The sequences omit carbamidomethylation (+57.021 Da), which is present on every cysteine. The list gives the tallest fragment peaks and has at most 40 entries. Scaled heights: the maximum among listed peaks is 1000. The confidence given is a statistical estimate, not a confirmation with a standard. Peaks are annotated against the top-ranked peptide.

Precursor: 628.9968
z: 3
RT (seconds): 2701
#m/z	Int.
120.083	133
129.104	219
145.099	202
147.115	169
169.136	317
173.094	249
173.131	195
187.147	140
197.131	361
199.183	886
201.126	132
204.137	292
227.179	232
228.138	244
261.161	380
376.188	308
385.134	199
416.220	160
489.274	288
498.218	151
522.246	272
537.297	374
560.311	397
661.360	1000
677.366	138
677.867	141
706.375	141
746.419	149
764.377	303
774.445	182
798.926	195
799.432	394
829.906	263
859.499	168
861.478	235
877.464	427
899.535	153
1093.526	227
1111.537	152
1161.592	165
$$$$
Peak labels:
- 147.12: y1 +K
- 204.14: y2 +G
- 261.16: y3 +G
- 376.19: y4 +D
- 489.27: y5 +I
- 560.31: y6 +A
- 661.36: y7 +T
- 774.45: y8 +I
- 861.48: y9 +S
- 1161.59: y13
- 706.38: y15++ +HL
- 829.91: y17++ +SC
- 227.18: b2 +LI
- 1111.54: b11
- 129.10: y1-H2O
- 1093.53: b11-H2O
- 199.18: a2
- 145.10: internal TA-CO
- 173.09: internal TA
- 173.13: internal IS-CO
- 201.13: internal IS
- 385.13: internal SCH
- 498.22: internal ISCH
Candidates, best first: {"LISCHLGN[+0.9840]GASITAIDGGK": "95%"}
Modifications: deamidation on N8; Elemental formula: C79H133N23O28S; Theoretical neutral mass: 1883.9411 Da; Mass error: +14.6 ppm; Protein match: Acetate kinase (ackA, A0A2R8A1N6); Residues: 203-221; Taxon: Carnobacterium divergens; Residues the ladder does not order: S3-C4, H5-L6, G7-A10

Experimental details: Recorded for this sample: material: bacterial cells; medium: meat simulation medium; time: exponential growth phase. The peptides come from proteins digested with trypsin. Fragment spectra were generated by HCD and measured on Q Exactive HF-X.